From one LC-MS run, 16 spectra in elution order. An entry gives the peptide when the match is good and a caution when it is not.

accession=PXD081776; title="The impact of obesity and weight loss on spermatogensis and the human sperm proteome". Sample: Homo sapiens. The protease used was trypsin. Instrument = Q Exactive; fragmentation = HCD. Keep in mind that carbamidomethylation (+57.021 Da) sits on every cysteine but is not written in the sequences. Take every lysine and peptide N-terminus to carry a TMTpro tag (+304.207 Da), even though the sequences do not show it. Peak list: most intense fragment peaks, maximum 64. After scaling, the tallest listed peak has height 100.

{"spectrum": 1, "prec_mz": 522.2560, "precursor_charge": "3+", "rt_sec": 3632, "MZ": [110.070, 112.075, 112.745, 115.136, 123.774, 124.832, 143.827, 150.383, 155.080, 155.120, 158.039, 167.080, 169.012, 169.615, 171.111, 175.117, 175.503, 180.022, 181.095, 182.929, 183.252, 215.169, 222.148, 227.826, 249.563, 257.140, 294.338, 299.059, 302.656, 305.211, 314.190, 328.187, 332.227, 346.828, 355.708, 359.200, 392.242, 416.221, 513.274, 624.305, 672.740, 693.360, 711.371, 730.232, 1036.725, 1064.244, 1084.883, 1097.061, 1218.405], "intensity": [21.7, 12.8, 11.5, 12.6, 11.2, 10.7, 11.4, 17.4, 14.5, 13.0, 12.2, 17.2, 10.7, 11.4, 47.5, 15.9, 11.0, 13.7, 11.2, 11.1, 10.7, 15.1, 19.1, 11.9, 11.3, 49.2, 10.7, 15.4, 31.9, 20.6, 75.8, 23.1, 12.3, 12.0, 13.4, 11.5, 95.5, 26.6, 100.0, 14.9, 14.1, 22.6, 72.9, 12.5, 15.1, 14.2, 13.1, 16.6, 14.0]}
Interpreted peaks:
m/z 175.117: y1
m/z 359.200: y3
m/z 416.221: y4
m/z 513.274: y5
m/z 257.140: y5++
m/z 711.371: y7
m/z 392.242: b1
m/z 693.360: y7-H2O
m/z 305.211: cleaved tag
Candidate sequences: {"SPS(ph)PTPTPGPSR": 0.75, "SPSPT(ph)PTPGPSR": 0.20}
Same sequence; the site is what is uncertain.
Protein match: Histone H3-like centromeric protein A (CENPA, P49450)

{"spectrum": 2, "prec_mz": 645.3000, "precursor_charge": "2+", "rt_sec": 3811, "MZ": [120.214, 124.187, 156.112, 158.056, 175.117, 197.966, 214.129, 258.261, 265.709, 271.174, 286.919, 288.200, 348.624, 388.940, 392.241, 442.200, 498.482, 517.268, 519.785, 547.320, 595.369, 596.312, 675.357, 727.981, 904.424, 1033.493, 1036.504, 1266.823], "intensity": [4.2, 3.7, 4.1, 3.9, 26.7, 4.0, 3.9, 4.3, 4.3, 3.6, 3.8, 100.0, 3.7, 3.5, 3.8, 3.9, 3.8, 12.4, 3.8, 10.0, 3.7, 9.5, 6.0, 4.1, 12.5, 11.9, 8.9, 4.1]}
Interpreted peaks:
m/z 175.117: y1
m/z 288.200: y2
m/z 517.268: y4
m/z 392.241: b1
m/z 271.174: y2-NH3
m/z 675.357: b4-H3PO4
m/z 904.424: b6-H3PO4
m/z 596.312: prec-H3PO4++
Candidate sequences: {"SVS(ph)DNDIR": 0.85, "S(ph)VSDNDIR": 0.15}
Same sequence; the site is what is uncertain.
Calculated mass: 1288.5985 Da
Backbone bonds with an ion: 4 of 7
Protein match: Transitional endoplasmic reticulum ATPase (VCP, P55072)
Order taken from the database: V2-D4, N5-D6

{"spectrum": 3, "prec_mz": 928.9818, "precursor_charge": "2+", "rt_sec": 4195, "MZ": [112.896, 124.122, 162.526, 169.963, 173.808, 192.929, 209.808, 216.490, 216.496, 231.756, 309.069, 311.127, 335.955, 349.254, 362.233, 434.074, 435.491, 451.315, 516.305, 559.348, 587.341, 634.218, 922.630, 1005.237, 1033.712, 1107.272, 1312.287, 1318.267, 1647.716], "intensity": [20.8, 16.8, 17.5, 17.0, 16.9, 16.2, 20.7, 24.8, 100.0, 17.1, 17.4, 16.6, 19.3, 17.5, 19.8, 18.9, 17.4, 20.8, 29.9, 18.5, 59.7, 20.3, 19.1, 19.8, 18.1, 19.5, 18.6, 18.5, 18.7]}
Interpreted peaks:
m/z 451.315: y1
m/z 362.233: b1
m/z 516.305: b3
m/z 587.341: b4
m/z 559.348: a4
Candidate sequences: {"GPGAPAASS(ph)PTQK": 0.50, "GPGAPAAS(ph)SPTQK": 0.20, "GPGAPAASSPT(ph)QK": 0.15}
Same sequence; the site is what is uncertain.
Protein match: Beta/gamma crystallin domain-containing protein 2 (CRYBG2, Q8N1P7)

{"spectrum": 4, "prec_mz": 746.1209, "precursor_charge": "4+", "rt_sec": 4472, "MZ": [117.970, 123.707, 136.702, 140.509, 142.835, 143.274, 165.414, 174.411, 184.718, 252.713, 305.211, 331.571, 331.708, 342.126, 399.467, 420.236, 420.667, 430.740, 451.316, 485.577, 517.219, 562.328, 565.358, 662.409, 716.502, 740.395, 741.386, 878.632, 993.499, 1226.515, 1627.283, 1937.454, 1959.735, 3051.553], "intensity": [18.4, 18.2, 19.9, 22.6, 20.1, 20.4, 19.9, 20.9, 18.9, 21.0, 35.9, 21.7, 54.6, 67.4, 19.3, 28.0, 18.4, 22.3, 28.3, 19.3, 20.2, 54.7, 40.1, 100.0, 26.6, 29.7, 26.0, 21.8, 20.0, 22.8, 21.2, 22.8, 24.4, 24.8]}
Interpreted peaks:
m/z 451.316: y1
m/z 565.358: y2
m/z 662.409: y3
m/z 331.708: y3++
m/z 420.236: b1
m/z 562.328: b5++
m/z 430.740: y5-H2O++
m/z 740.395: b9-H3PO4++
m/z 342.126: int(PED)
m/z 305.211: cleaved tag
Candidate sequences: {"DSPSKSS(ph)AEAQTPEDTPNK": 0.30, "DSPSKSSAEAQTPEDT(ph)PNK": 0.25, "DSPSKS(ph)SAEAQTPEDTPNK": 0.15, "DSPSKSSAEAQT(ph)PEDTPNK": 0.10}
Same sequence; the site is what is uncertain.

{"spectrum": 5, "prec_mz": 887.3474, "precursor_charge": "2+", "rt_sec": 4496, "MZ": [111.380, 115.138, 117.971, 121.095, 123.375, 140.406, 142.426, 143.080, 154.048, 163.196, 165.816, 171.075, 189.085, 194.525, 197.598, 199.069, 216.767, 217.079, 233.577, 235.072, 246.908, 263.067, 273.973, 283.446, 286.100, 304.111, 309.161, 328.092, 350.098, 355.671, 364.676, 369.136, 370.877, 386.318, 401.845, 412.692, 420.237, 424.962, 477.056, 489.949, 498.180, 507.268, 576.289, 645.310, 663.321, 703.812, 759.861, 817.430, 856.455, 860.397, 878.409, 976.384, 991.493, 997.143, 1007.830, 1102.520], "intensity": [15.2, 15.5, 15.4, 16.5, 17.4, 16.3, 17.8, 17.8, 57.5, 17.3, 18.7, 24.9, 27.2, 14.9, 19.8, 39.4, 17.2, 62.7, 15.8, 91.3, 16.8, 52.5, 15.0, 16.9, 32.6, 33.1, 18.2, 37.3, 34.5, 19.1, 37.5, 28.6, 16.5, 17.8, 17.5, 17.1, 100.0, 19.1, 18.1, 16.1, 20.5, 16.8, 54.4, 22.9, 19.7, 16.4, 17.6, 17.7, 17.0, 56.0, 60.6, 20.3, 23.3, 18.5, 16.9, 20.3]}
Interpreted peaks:
m/z 420.237: b1
m/z 507.268: b2
m/z 976.384: b6
m/z 189.085: y2-H2O
m/z 304.111: y3-H2O
m/z 576.289: b3-H3PO4
m/z 663.321: b4-H3PO4
m/z 878.409: b6-H3PO4
m/z 991.493: b7-H3PO4
Candidate sequences: {"DSS(ph)STNLESM(ox)DTS": 0.50, "DSSS(ph)TNLESM(ox)DTS": 0.30, "DSSST(ph)NLESM(ox)DTS": 0.15}
Same sequence; the site is what is uncertain.
Protein match: Cullin-associated NEDD8-dissociated protein 1 (CAND1, Q86VP6)

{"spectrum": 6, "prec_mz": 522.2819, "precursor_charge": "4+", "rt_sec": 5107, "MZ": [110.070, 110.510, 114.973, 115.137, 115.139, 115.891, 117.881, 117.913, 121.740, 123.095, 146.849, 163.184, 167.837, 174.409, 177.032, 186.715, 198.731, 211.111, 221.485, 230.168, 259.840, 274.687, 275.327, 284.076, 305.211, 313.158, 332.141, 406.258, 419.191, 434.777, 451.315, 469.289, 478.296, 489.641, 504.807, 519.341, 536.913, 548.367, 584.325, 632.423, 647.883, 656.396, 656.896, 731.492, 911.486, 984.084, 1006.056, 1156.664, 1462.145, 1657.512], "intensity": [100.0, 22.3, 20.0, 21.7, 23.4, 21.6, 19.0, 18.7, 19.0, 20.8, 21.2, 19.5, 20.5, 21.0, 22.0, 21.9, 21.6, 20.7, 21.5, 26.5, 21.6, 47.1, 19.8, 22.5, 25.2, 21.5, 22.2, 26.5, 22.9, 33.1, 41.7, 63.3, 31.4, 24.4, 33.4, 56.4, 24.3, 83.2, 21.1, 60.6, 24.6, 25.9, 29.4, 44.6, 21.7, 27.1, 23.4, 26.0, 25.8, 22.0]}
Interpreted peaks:
m/z 451.315: y1
m/z 548.367: y2
m/z 274.687: y2++
m/z 406.258: b1
m/z 519.341: b2
m/z 632.423: b3
m/z 731.492: b4
m/z 434.777: b5++
m/z 469.289: b6-H3PO4++
m/z 504.807: b7-H3PO4++
m/z 110.070: immonium H
m/z 305.211: cleaved tag
Candidate sequences: {"TLLVHS(ph)APSTM(ox)PK": 0.95}
Calculated mass: 2085.1191 Da
Backbone bonds with an ion: 7 of 12
Protein match: Spermatogenesis-associated protein 6 (SPATA6, Q9NWH7)
Order taken from the database: S6-M11

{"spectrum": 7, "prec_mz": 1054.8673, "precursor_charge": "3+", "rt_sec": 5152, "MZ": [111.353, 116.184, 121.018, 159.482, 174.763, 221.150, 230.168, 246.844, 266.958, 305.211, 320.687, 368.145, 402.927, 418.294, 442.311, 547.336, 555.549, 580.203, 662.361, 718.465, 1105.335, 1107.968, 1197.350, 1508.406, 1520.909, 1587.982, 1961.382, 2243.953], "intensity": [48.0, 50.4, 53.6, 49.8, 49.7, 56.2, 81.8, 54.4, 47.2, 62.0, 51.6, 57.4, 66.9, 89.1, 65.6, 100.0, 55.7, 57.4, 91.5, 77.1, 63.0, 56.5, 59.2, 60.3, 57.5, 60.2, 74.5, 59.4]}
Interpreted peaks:
m/z 442.311: y2++
m/z 418.294: b1
m/z 547.336: b2
m/z 662.361: b3
Candidate sequences: {"IEDVGS(ph)DEEDDSGKDKK": 0.75, "IEDVGSDEEDDS(ph)GKDKK": 0.15}
Same sequence; the site is what is uncertain.

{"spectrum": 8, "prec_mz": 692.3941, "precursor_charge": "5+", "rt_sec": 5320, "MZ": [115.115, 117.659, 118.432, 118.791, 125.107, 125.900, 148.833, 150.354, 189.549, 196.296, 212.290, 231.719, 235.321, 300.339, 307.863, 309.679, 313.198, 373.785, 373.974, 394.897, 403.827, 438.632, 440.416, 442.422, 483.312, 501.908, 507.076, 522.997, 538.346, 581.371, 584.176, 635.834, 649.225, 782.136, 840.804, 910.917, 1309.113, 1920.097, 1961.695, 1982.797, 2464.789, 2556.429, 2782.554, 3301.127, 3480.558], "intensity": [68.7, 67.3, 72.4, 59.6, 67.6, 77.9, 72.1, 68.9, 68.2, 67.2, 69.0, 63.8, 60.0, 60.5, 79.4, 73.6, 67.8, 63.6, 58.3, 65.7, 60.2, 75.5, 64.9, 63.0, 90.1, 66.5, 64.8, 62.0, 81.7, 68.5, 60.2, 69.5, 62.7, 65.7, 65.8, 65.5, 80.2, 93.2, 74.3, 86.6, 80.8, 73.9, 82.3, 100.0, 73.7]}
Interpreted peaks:
m/z 538.346: y2
m/z 483.312: b3++
m/z 581.371: b5++
Candidate sequences: {"KVEPVPVTKQPT(ph)PPSEAAASK": 0.35, "KVEPVPVTKQPTPPS(ph)EAAASK": 0.15, "KVEPVPVTKQPTPPSEAAAS(ph)K": 0.05}
Same sequence; the site is what is uncertain.

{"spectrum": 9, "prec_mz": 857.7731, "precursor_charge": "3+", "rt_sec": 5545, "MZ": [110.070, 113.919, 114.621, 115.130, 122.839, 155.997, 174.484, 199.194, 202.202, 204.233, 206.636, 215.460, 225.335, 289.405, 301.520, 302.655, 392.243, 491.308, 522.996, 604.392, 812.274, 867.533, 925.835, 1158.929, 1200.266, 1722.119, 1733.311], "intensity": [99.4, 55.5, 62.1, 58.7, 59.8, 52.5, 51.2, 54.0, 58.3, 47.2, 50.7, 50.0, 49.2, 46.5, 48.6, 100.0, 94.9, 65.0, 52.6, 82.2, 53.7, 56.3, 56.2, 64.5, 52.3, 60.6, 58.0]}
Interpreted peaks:
m/z 392.243: b1
m/z 491.308: b2
m/z 604.392: b3
m/z 867.533: b6-H2O
m/z 110.070: immonium H
Candidate sequences: {"SVIPSPTTTDVTHQNT(ph)GK": 0.30, "SVIPS(ph)PTTTDVTHQNTGK": 0.20}
Same sequence; the site is what is uncertain.

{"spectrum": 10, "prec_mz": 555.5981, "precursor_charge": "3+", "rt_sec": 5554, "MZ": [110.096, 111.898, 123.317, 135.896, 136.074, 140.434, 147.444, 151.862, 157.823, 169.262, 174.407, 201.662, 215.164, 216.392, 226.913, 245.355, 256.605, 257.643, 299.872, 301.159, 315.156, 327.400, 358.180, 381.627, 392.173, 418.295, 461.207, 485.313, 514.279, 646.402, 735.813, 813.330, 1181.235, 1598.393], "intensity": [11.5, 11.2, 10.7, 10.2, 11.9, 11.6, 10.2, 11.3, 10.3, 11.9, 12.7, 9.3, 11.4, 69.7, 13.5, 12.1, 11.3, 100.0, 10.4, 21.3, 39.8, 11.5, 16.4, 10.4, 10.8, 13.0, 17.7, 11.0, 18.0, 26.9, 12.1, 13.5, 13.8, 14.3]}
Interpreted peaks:
m/z 418.295: b1
m/z 646.402: b3
m/z 301.159: y3-H3PO4
m/z 514.279: y5-H3PO4
m/z 257.643: y5-H3PO4++
m/z 315.156: y6-H3PO4++
m/z 461.207: y8-H3PO4++
m/z 136.074: immonium Y
Candidate sequences: {"LLDYEDGRGS(ph)R": 0.85}
Calculated mass: 1663.7892 Da
Backbone bonds with an ion: 2 of 10
Protein match: Testis-expressed basic protein 1 (TSBP1, Q5SRN2)
Order taken from the database: L2-D3, Y4-R11

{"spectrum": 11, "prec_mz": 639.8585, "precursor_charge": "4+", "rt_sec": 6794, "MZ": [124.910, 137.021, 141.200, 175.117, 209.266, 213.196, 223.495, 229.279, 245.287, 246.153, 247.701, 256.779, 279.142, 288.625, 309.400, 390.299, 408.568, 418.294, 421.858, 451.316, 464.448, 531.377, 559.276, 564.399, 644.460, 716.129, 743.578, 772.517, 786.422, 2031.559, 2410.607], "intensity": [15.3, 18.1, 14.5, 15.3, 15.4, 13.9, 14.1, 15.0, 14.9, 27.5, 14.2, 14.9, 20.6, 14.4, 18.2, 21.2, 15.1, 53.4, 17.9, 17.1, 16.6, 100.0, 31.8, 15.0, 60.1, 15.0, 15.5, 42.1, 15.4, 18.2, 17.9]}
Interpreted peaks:
m/z 175.117: y1
m/z 246.153: y2
m/z 559.276: y5
m/z 418.294: b1
m/z 531.377: b2
m/z 644.460: b3
m/z 772.517: b4
m/z 390.299: a1
Candidate sequences: {"LLLQVQAS(ph)SKQISPEAR": 0.45, "LLLQVQASS(ph)KQISPEAR": 0.40, "LLLQVQASSKQIS(ph)PEAR": 0.05}
Same sequence; the site is what is uncertain.
Protein match: ADP/ATP translocase 4 (SLC25A31, Q9H0C2)

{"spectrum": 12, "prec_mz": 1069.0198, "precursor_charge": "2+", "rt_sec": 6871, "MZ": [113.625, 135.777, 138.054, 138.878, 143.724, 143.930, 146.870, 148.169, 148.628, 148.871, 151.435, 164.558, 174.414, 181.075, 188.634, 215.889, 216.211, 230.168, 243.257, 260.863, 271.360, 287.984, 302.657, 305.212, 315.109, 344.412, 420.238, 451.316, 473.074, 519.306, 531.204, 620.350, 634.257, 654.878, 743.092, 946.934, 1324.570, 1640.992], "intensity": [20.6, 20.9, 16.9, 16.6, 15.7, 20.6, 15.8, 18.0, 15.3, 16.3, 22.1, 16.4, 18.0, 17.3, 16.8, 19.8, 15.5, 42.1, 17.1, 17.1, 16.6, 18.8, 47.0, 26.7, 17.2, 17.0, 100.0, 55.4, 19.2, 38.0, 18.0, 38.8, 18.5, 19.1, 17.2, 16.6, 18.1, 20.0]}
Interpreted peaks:
m/z 451.316: y1
m/z 420.238: b1
m/z 519.306: b2
m/z 620.350: b3
m/z 305.212: cleaved tag
Candidate sequences: {"DVTYSY(ph)GLGSCVK": 0.30, "DVTYS(ph)YGLGSCVK": 0.25, "DVTYSYGLGS(ph)CVK": 0.20, "DVTY(ph)SYGLGSCVK": 0.10}
Same sequence; the site is what is uncertain.
Protein match: Outer dense fiber protein 1 (ODF1, Q14990)

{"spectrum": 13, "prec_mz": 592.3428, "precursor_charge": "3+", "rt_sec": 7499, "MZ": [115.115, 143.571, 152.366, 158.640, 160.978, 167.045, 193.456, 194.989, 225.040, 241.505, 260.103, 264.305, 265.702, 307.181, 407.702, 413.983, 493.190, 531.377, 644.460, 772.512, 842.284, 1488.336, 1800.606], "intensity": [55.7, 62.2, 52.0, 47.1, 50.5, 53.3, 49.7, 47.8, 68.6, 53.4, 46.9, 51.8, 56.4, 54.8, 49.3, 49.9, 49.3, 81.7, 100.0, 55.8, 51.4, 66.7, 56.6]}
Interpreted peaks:
m/z 531.377: b2
m/z 644.460: b3
m/z 772.512: b4
Candidate sequences: {"LLLQVQASS(ph)K": 0.45, "LLLQVQAS(ph)SK": 0.45}
Same sequence; the site is what is uncertain.
Protein match: ADP/ATP translocase 4 (SLC25A31, Q9H0C2)

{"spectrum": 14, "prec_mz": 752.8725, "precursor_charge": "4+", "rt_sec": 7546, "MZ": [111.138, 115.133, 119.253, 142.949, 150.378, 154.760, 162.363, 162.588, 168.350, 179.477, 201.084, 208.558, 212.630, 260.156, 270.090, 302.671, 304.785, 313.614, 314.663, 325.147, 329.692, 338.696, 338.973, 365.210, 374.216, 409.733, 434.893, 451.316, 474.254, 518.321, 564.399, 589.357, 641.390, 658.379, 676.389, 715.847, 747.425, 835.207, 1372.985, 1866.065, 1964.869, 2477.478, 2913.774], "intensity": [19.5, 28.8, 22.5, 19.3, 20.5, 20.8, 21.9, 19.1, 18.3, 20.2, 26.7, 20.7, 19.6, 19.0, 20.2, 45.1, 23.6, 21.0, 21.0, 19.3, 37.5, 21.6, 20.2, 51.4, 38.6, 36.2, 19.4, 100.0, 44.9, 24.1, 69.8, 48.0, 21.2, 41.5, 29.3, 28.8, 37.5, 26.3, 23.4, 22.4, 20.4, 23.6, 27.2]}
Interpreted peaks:
m/z 451.316: y1
m/z 564.399: y2
m/z 518.321: b3
m/z 589.357: b4
m/z 676.389: b5
m/z 747.425: b6
m/z 658.379: b5-H2O
Candidate sequences: {"AAAASAAEAGIATTGTEDS(ph)DDALLK": 0.25, "AAAASAAEAGIAT(ph)TGTEDSDDALLK": 0.25, "AAAASAAEAGIATT(ph)GTEDSDDALLK": 0.20, "AAAASAAEAGIATTGT(ph)EDSDDALLK": 0.20}
Same sequence; the site is what is uncertain.

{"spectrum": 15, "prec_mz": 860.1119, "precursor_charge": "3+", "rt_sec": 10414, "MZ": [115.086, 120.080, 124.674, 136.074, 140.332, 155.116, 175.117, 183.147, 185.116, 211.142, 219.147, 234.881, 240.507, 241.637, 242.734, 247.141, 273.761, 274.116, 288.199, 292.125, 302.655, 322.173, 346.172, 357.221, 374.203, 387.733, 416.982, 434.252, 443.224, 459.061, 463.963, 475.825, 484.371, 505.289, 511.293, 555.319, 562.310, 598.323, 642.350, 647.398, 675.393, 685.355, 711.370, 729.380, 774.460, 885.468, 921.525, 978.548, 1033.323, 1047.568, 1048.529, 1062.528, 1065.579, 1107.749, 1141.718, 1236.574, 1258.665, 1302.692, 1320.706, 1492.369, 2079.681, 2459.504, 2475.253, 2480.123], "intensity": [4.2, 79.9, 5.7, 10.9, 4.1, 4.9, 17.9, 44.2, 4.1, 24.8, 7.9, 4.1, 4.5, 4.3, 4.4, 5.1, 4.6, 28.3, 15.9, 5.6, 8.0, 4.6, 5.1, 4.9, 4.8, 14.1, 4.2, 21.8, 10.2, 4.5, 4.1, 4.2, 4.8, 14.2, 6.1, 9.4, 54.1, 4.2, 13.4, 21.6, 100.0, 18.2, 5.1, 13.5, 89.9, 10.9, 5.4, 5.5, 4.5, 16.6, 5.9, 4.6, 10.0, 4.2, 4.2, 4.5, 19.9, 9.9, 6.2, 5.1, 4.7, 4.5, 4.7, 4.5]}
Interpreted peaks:
m/z 175.117: y1
m/z 288.199: y2
m/z 434.252: b1
m/z 505.289: b2
m/z 562.310: b3
m/z 675.393: b4
m/z 774.460: b5
m/z 921.525: b6
m/z 978.548: b7
m/z 1065.579: b8
m/z 357.221: y3-H3PO4
m/z 555.319: y5-H3PO4
m/z 642.350: y6-H3PO4
m/z 729.380: y7-H3PO4
m/z 1302.692: y12-H3PO4
m/z 1047.568: b8-H2O
m/z 647.398: a4
m/z 183.147: int(LP-CO)
m/z 211.142: int(LP)
m/z 219.147: int(VF-CO)
m/z 247.141: int(VF)
m/z 274.116: int(FGS-H2O)
m/z 292.125: int(FGS)
m/z 374.203: int(PIY)
m/z 120.080: immonium F
m/z 136.074: immonium Y
Candidate sequences: {"EAGIVFGSLPIYSISSPTS(ph)LR": 0.85, "EAGIVFGSLPIYSISS(ph)PTSLR": 0.10}
Same sequence; the site is what is uncertain.
Calculated mass: 2577.3416 Da
Backbone bonds with an ion: 10 of 20
Protein match: WD repeat-containing protein 64 (WDR64, B1ANS9)
Order taken from the database: L9-S19

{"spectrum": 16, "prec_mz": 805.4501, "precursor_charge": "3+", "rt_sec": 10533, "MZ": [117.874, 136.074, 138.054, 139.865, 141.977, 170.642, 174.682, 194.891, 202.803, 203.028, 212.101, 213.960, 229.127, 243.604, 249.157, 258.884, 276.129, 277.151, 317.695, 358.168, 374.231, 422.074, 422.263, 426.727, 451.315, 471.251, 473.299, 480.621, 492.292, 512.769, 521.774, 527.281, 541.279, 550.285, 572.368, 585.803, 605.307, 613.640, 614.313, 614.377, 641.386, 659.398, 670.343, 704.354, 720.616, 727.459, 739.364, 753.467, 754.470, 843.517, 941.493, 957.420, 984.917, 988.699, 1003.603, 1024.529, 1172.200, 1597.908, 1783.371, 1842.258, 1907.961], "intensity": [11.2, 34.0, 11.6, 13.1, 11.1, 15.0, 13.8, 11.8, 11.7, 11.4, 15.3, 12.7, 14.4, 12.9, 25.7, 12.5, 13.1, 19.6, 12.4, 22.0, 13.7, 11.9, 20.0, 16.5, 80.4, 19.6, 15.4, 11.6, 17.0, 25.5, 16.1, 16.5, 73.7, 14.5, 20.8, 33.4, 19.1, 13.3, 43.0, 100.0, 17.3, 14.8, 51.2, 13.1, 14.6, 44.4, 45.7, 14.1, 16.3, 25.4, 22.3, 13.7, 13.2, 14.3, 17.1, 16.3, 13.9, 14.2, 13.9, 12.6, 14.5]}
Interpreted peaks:
m/z 451.315: y1
m/z 614.377: y2
m/z 727.459: y3
m/z 1003.603: y5
m/z 670.343: b3
m/z 941.493: b6
m/z 473.299: b2-H3PO4
m/z 572.368: b3-H3PO4
m/z 659.398: b4-H3PO4
m/z 739.364: b4-H2O
m/z 843.517: b6-H3PO4
m/z 1024.529: b7-H2O
m/z 136.074: immonium Y
Candidate sequences: {"S(ph)VVSLATGAGAIYLLYK": 0.99}
Calculated mass: 2413.3519 Da
Backbone bonds with an ion: 6 of 16
Protein match: Armadillo repeat-containing protein 12 (ARMC12, Q5T9G4)
Order taken from the database: S1-V3, S4-A6, T7-I12, Y13-L14